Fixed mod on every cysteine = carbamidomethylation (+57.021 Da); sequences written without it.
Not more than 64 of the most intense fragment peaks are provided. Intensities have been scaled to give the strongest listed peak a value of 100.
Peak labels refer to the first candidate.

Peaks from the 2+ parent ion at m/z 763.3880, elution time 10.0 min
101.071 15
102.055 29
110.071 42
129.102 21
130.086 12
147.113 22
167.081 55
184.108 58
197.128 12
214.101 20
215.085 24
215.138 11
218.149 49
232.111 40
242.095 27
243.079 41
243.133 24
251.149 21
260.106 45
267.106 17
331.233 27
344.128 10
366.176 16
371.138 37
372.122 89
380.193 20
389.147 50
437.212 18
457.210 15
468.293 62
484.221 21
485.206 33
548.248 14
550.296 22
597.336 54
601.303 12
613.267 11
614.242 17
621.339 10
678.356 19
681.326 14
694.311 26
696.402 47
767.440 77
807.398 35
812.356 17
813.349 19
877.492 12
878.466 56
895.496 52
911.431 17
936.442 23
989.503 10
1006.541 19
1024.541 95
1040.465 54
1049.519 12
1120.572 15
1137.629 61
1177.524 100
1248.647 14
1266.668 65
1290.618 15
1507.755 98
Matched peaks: 147.113: y(1) +K, 218.149: y(2) +A, 331.233: y(3) +I, 468.293: y(4) +H, 597.336: y(5) +E, 696.402: y(6) +V, 767.440: y(7) +A, 895.496: y(8) +Q, 1024.541: y(9) +E, 1137.629: y(10) +L, 1266.668: y(11) +E, 260.106: b(2) +QM, 389.147: b(3) +E, 129.102: y(1)-H2O, 130.086: y(1)-NH3, 877.492: y(8)-H2O, 878.466: y(8)-NH3, 1248.647: y(11)-H2O, 242.095: b(2)-H2O, 243.079: b(2)-NH3, 371.138: b(3)-H2O, 372.122: b(3)-NH3, 484.221: b(4)-H2O, 485.206: b(4)-NH3, 613.267: b(5)-H2O, 614.242: b(5)-NH3, 812.356: b(7)-H2O, 813.349: b(7)-NH3, 911.431: b(8)-H2O, 1040.465: b(9)-H2O, 1177.524: b(10)-H2O, 1290.618: b(11)-H2O, 681.326: b(12)-H2O²⁺, 101.071: a(1), 232.111: a(2), 215.138: internal-EL-CO, 243.133: internal-EL, 251.149: internal-HI, 267.106: internal-EH, 366.176: internal-VEH, 380.193: internal-EHI, 437.212: internal-AVEH, 102.055: immonium E, 110.071: immonium H
Candidates:
  QMELEQAVEHIAK - 99%
Elemental formula: C65H108N18O22S
Calculated monoisotopic mass: 1524.7606 Da
Matched intensity: 76%
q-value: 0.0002
Neutral mass: 1524.761 Da

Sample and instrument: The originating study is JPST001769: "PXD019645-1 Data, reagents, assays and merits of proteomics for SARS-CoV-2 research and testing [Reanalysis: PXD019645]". enzyme=trypsin. Analysis was carried out on Orbitrap Fusion Lumos.